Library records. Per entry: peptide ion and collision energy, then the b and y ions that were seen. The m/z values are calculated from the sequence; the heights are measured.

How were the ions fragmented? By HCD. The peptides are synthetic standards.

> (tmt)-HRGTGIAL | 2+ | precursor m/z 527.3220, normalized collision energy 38
132.102 = 0.42 y1
203.139 = 0.53 y2
341.203 = 0.05 b4++
367.229 = 0.15 b1
369.714 = 0.74 b5++
426.256 = 1.00 b6++
461.775 = 0.87 b7++
523.330 = 0.08 b2
687.415 = 0.09 y7
738.421 = 0.19 b5
851.505 = 0.24 b6
922.542 = 0.07 b7

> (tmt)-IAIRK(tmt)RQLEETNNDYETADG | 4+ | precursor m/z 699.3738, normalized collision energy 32
191.066 = 0.19 y2
262.103 = 0.04 y3
363.151 = 0.02 y4
523.012 = 0.02 b9+++
566.026 = 0.02 b10+++
637.723 = 0.03 b12+++
675.737 = 0.08 b13+++
714.079 = 1.00 b14+++
768.434 = 0.22 b15+++
811.448 = 0.43 b16+++
845.131 = 0.06 b17+++
868.810 = 0.01 b18+++
1070.616 = 0.07 b14++
1152.147 = 0.01 b15++
1216.669 = 0.01 b16++

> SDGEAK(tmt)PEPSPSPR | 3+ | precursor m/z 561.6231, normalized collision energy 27
175.119 = 0.03 y1
203.066 = 0.12 b2
228.632 = 0.01 y4++
260.088 = 0.07 b3
272.172 = 0.01 y2
320.674 = 0.17 y6++
389.130 = 0.06 b4
409.216 = 0.43 b6++
433.722 = 0.34 y8++
456.257 = 0.09 y4
457.743 = 0.02 b7++
460.167 = 0.04 b5
522.264 = 0.20 b8++
543.289 = 0.04 y5
612.351 = 0.21 y9++
640.341 = 0.74 y6
647.869 = 0.21 y10++
712.391 = 0.02 y11++
740.901 = 0.11 y12++
769.384 = 0.04 y7
798.415 = 0.02 y13++
817.425 = 0.34 b6
866.437 = 1.00 y8
1043.521 = 0.04 b8

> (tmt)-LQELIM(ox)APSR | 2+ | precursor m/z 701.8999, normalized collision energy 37
175.119 = 0.44 y1
262.151 = 0.02 y2
343.254 = 0.82 b1
359.204 = 0.28 y3
430.241 = 0.28 y4
471.313 = 0.37 b2
577.276 = 0.05 y5
600.355 = 0.81 b3
690.360 = 0.05 y6
713.440 = 1.00 b4
803.444 = 0.07 y7
826.524 = 0.70 b5
932.487 = 0.05 y8
973.559 = 0.14 b6
1044.596 = 0.13 b7
1060.546 = 0.16 y9

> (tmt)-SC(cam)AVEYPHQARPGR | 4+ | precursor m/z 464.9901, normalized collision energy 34
175.119 = 0.03 y1
274.488 = 0.03 y7+++
306.839 = 0.12 y8+++
317.202 = 0.02 b1
329.193 = 0.05 y3
342.699 = 0.04 y6++
361.193 = 0.03 y9+++
411.228 = 0.21 y7++
459.754 = 1.00 y8++
477.233 = 0.25 b2
541.286 = 0.35 y9++
548.270 = 0.48 b3
556.331 = 0.02 y5
605.807 = 0.48 y10++
647.338 = 0.15 b4
655.342 = 0.08 y11++
684.390 = 0.02 y6
776.381 = 0.17 b5

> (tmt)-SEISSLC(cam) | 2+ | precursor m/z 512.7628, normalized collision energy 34
179.048 = 1.00 y1
292.133 = 0.13 y2
446.245 = 0.23 b2
559.329 = 0.22 b3
646.361 = 0.25 b4
733.393 = 0.64 b5
846.477 = 0.12 b6

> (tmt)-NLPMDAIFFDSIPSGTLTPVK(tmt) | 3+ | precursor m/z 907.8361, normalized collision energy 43
286.702 = 0.02 y3++
344.213 = 0.33 b1
376.276 = 0.49 y1
457.297 = 0.70 b2
475.344 = 0.09 y2
554.350 = 0.03 b3
572.397 = 1.00 y3
673.445 = 0.30 y4
685.390 = 0.09 b4
786.529 = 0.06 y5
800.417 = 0.81 b5
871.455 = 0.91 b6
887.576 = 0.03 y6
944.598 = 0.04 y7
984.539 = 0.45 b7
1031.630 = 0.03 y8
1128.683 = 0.21 y9
1131.607 = 0.12 b8
1278.675 = 0.02 b9
1393.702 = 0.03 b10
1480.734 = 0.02 b11

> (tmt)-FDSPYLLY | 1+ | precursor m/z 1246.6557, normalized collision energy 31
377.239 = 0.16 b1
492.266 = 1.00 b2
579.298 = 0.58 b3
668.365 = 0.02 y5
676.350 = 0.08 b4
839.414 = 0.55 b5
952.498 = 0.44 b6
1065.582 = 0.11 b7

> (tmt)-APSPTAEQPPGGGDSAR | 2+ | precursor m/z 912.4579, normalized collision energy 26
175.119 = 0.07 y1
246.156 = 0.02 y2
301.207 = 1.00 b1
333.188 = 0.46 y3
398.260 = 0.02 b2
448.215 = 0.01 y4
485.292 = 0.17 b3
505.237 = 0.01 y5
562.258 = 0.02 y6
619.279 = 0.02 y7
670.315 = 0.10 y14++
683.393 = 0.04 b5
713.831 = 0.02 y15++
716.332 = 0.06 y8
754.430 = 0.05 b6
762.358 = 0.50 y16++
813.385 = 0.50 y9
883.472 = 0.24 b7
941.444 = 0.19 y10
1011.531 = 0.47 b8
1070.486 = 0.06 y11
1108.584 = 0.03 b9
1141.523 = 0.04 y12
1242.571 = 0.01 y13
1339.624 = 0.12 y14
1426.656 = 0.03 y15
1491.728 = 0.21 b14
1523.708 = 0.65 y16